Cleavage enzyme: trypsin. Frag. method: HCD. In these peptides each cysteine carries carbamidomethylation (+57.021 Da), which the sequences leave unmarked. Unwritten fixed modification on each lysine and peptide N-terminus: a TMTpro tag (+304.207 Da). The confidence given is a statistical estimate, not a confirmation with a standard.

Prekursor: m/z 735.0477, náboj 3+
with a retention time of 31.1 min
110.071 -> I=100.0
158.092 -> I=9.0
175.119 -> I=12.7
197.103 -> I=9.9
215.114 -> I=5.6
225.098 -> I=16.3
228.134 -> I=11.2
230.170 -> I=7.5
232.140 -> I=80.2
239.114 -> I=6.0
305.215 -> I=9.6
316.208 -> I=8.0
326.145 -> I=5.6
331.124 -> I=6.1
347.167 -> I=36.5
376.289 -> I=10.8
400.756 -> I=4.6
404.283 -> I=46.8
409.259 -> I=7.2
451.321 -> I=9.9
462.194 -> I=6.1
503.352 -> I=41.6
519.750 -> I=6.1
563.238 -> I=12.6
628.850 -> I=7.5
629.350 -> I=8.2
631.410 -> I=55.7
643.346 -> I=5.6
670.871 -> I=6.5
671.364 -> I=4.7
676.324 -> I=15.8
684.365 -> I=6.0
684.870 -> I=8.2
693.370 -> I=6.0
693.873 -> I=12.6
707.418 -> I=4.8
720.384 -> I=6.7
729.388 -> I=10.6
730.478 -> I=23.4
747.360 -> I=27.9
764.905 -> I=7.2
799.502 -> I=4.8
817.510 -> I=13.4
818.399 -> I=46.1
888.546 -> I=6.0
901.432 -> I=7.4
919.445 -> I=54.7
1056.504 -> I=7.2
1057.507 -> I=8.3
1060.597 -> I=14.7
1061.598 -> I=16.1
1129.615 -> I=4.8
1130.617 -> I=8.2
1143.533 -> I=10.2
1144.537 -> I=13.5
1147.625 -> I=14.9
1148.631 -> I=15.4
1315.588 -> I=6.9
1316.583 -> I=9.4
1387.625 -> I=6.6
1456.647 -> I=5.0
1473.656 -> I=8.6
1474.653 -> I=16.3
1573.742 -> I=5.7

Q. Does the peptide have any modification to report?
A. Nope.

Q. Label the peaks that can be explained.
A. y1 175.119; y2 232.140; y3 347.167; y4 462.194; y5 563.238; y6 676.324; y7 747.360; y8 818.399; y9 919.445; y10 1056.504; y11 1143.533; y13 1315.588; y15 1473.656; b1 404.283; b2 503.352; b3 631.410; b4 730.478; b5 817.510; b6 888.546; b8 1060.597; b9 1147.625; b11^2 693.370; y1-17 158.092; y2-17 215.114; y9-18 901.432; y10-18^2 519.750; b5-18 799.502; b9-18 1129.615; b11-18^2 684.365; a1 376.289; int. SH-28 197.103; int. SH 225.098; int. VQ 228.134; int. HT 239.114; int. SHT 326.145; int. SAGD 331.124; imm(H) 110.071; whole tag 305.215; b11-18^2 isotope 684.870; y10 isotope 1057.507; b8 isotope 1061.598; y11 isotope 1144.537; b9 isotope 1148.631; y13 isotope 1316.583

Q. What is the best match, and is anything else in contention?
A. VVQVSAGDSHTAALTDDGR
Probability correct: 99%

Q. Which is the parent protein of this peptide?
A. Regulator of chromosome condensation (RCC1, P18754), residues 121 to 139.

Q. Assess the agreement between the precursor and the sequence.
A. Computed m/z 735.0473, giving +0.5 ppm error.

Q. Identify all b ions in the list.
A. b1, b2, b3, b4, b5, b6, b8, b9 and b11.